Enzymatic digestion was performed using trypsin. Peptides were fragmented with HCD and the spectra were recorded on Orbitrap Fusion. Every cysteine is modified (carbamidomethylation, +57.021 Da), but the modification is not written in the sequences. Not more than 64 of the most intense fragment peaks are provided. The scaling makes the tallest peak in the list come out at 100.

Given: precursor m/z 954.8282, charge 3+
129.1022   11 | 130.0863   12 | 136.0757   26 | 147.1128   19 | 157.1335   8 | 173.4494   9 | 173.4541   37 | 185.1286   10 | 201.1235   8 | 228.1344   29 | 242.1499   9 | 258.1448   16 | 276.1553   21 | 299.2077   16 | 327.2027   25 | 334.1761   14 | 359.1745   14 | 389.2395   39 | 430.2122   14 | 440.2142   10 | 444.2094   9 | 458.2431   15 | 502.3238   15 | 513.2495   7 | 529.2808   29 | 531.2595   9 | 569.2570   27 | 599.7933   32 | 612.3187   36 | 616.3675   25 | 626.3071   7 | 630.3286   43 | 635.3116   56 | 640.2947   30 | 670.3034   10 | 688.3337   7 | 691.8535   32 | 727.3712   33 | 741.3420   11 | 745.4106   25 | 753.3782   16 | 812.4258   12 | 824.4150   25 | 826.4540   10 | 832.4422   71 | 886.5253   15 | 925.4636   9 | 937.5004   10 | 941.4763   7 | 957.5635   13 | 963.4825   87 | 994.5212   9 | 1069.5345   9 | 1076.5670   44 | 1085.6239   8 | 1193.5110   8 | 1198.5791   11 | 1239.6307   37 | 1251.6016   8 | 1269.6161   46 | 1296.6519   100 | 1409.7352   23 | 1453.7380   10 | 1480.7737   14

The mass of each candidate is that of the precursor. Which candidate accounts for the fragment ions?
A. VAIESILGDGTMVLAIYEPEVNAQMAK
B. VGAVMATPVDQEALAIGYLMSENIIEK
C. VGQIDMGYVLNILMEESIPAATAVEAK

Answer: B
In terms of matched b and y ions, the counts are 2 for A, 24 for B and 1 for C.

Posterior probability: 99%
Interpreted peaks: [(129.10, "a2"), (130.09, "y1-NH3"), (136.08, "immonium Y"), (147.11, "y1"), (157.13, "int. AL-CO"), (185.13, "int. AL"), (228.13, "b3"), (242.15, "int. AIG"), (258.14, "y2-H2O"), (276.16, "y2"), (299.21, "a4"), (327.20, "b4"), (334.18, "int. IGY"), (359.17, "int. GAVM"), (389.24, "y3"), (440.21, "int. PVDQ"), (444.21, "int. SENI"), (458.24, "b5"), (502.32, "y4"), (529.28, "b6"), (569.26, "int. PVDQE"), (612.32, "b7-H2O"), (616.37, "y5"), (630.33, "b7"), (640.29, "int. PVDQEA"), (745.41, "y6"), (826.45, "b9"), (832.44, "y7"), (941.48, "b10"), (963.48, "y8"), (1069.53, "b11"), (1076.57, "y9"), (1198.58, "b12"), (1239.63, "y10"), (1251.60, "b13-H2O"), (1269.62, "b13"), (1296.65, "y11"), (1409.74, "y12"), (1453.74, "b15"), (1480.77, "y13")]